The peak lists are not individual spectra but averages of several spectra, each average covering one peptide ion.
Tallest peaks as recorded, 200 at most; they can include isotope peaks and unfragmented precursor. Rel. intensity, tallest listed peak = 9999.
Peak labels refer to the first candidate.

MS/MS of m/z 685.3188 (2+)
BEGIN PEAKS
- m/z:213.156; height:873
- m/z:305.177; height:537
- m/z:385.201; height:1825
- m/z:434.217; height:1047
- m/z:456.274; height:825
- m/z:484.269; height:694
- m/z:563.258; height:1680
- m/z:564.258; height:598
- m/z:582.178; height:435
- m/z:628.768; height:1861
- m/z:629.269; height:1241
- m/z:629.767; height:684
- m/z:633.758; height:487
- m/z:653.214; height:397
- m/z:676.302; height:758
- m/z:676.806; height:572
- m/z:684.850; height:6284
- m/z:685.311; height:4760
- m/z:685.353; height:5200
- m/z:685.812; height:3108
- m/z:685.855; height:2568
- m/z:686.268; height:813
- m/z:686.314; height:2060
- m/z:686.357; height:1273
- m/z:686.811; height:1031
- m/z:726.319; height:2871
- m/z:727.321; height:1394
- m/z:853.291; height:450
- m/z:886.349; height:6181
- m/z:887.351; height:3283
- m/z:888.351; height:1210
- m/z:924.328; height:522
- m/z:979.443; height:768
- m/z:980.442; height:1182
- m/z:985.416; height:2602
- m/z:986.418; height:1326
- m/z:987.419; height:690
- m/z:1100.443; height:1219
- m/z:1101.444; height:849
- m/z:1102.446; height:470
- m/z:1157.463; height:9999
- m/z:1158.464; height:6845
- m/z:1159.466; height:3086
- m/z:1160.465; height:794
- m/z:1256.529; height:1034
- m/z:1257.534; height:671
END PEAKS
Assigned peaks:
y3 +ASK 305.177
y4 +E 434.217
y5 +E 563.258
y6 +Y 726.319
y7 +C(+57.02) 886.349
y8 +V 985.416
y9 +D 1100.443
y10 +G 1157.463
y11 +V 1256.529
y11++ 628.768
b2 +LV 213.156
b4 +GD 385.201
b5 +V 484.269
a5 456.274
parent-H2O++ 676.302
parent++ 685.311
int(C(+57.02)YEE) 582.178
y5 M+1 564.258
y11++ M+1 629.269
y11++ M+2 629.767
parent-H2O++ M+1 676.806
parent++ M+1 685.812
parent++ M+2 686.314
parent++ M+3 686.811
y6 M+1 727.321
y7 M+1 887.351
y7 M+2 888.351
y8 M+1 986.418
y8 M+2 987.419
y9 M+1 1101.444
y9 M+2 1102.446
y10 M+1 1158.464
y10 M+2 1159.466
y10 M+3 1160.465
y11 M+1 1257.534
Best hit: LVGDVC(+57.02)YEEASK
Probability: 0.99
Mods: carbamidomethylation on C6
Molecular formula: C58H92N14O22S
Share of listed intensity explained: 78%

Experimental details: The sample comes from Zea mays. Fragmentation was done with CID.